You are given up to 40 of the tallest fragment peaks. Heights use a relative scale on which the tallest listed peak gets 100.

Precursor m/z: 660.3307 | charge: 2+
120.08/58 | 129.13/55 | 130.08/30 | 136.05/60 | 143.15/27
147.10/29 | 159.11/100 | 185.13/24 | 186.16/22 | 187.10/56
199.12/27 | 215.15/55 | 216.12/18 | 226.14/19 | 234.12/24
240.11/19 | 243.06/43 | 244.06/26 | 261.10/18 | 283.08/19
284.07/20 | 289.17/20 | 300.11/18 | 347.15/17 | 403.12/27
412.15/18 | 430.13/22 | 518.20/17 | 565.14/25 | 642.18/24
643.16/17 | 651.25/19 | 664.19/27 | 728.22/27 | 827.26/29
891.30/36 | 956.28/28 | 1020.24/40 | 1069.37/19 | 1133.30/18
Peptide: SVIEYYAM(ox)LSK - firm, 99%
Molecular formula: C60H94N12O19S
Monoisotopic mass: 1318.6479 Da
Matched intensity: 45%
Peak annotations: 147.10 (y1), 234.12 (y2), 347.15 (y3), 565.14 (y5), 728.22 (y6), 891.30 (y7), 1020.24 (y8), 1133.30 (y9), 187.10 (b2), 300.11 (b3), 129.13 (y1-H2O), 159.11 (a2), 283.08 (y5(2+) or b3-NH3), 651.25 (prec-H2O(2+)), 136.05 (Y immonium)

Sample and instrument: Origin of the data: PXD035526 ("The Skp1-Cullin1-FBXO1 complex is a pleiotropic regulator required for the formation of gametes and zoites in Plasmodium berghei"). Origin (species): Plasmodium berghei anka. The sample: strain: ANKA; extract: anti-HA co-immunoprecipitation. Expect fragment mass errors of up to 0.5 m/z.